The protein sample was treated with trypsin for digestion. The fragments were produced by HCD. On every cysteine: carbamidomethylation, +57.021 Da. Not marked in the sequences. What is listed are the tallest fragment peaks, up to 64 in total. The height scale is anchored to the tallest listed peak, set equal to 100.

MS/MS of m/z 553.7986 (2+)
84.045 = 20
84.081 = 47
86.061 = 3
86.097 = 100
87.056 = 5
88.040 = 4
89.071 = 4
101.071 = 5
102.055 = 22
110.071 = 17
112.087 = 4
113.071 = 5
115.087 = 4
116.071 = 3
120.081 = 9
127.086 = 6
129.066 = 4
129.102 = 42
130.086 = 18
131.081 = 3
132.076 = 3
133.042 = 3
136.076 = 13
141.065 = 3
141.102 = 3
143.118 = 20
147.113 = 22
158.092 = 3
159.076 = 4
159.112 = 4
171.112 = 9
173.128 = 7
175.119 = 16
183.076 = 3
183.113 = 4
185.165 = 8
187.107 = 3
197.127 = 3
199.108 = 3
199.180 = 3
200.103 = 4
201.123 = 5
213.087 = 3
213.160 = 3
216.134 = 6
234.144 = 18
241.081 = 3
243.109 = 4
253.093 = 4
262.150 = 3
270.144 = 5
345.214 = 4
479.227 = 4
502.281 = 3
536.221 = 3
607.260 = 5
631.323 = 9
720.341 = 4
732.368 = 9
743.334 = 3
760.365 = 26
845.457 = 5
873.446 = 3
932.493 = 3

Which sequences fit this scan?
- RLTMEEISK 99%

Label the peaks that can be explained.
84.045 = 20 imm E-H2O
84.081 = 47 imm K-NH3
86.061 = 3 ?
86.097 = 100 imm L/I
87.056 = 5 ?
88.040 = 4 ?
89.071 = 4 ?
101.071 = 5 ?
102.055 = 22 imm E
110.071 = 17 ?
112.087 = 4 imm R-NH3
113.071 = 5 ?
115.087 = 4 ?
116.071 = 3 ?
120.081 = 9 ?
127.086 = 6 ?
129.066 = 4 ?
129.102 = 42 y1-H2O
130.086 = 18 y1-NH3
131.081 = 3 ?
132.076 = 3 ?
133.042 = 3 ?
136.076 = 13 ?
141.065 = 3 ?
141.102 = 3 ?
143.118 = 20 ?
147.113 = 22 y1
158.092 = 3 ?
159.076 = 4 ?
159.112 = 4 ?
171.112 = 9 ?
173.128 = 7 ?
175.119 = 16 ?
183.076 = 3 ?
183.113 = 4 ?
185.165 = 8 ?
187.107 = 3 ?
197.127 = 3 ?
199.108 = 3 ?
199.180 = 3 ?
200.103 = 4 ?
201.123 = 5 ?
213.087 = 3 ?
213.160 = 3 ?
216.134 = 6 y2-H2O
234.144 = 18 y2
241.081 = 3 ?
243.109 = 4 ?
253.093 = 4 ?
262.150 = 3 ?
270.144 = 5 ?
345.214 = 4 ?
479.227 = 4 ?
502.281 = 3 b4
536.221 = 3 ?
607.260 = 5 ?
631.323 = 9 b5
720.341 = 4 ?
732.368 = 9 a6
743.334 = 3 b6-NH3
760.365 = 26 b6
845.457 = 5 a7
873.446 = 3 b7
932.493 = 3 ?